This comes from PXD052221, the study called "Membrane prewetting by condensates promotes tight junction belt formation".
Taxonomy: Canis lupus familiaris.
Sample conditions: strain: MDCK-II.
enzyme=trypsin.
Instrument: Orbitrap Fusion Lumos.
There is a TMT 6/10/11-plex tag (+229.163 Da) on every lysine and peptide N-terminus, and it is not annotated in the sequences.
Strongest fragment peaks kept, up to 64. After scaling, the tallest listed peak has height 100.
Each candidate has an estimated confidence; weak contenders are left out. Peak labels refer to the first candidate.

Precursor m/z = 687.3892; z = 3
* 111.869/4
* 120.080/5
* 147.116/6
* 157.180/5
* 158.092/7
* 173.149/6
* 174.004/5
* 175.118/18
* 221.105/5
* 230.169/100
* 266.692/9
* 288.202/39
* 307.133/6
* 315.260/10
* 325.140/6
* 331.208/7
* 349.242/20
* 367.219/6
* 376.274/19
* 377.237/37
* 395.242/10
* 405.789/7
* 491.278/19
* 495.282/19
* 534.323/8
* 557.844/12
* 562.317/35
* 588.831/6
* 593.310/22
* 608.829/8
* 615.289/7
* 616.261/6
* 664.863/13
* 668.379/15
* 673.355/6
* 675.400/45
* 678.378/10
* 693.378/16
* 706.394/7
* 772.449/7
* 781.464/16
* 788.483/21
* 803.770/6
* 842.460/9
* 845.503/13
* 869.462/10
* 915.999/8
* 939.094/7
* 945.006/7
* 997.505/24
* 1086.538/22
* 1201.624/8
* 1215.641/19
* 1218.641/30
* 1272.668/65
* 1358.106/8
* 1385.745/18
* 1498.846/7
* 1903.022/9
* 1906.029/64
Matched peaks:
- y1 +R, 175.118
- y2^2+ +K, 266.692
- y3^2+ +E, 331.208
- y4^2+ +Q, 395.242
- y6^2+ +AE, 495.282
- y8 +PE, 1215.641
- y9 +G, 1272.668
- y10 +I, 1385.745
- y10^2+, 693.378
- y11 +L, 1498.846
- y13^2+ +NA, 842.460
- b1 +F, 377.237
- b2 +N, 491.278
- b3 +A, 562.317
- b4 +L, 675.400
- b5 +I, 788.483
- b6 +G, 845.503
- y1-NH3, 158.092
- y4-NH3, 772.449
- a1, 349.242
- a3, 534.323
- immonium F, 120.080
- whole tag, 230.169
Ranking:
1. FNALIGPEAEQEKR - 99%
Modifications: only the fixed ones; Molecular formula: C86[13C]8H152N22[15N]2O27; Monoisotopic mass: 2059.1468 Da; Precursor mass error: -0.5 ppm; Bond coverage: 11 of 13; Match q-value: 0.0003; Order not fixed by the main ion series: P7-E8, A9-E10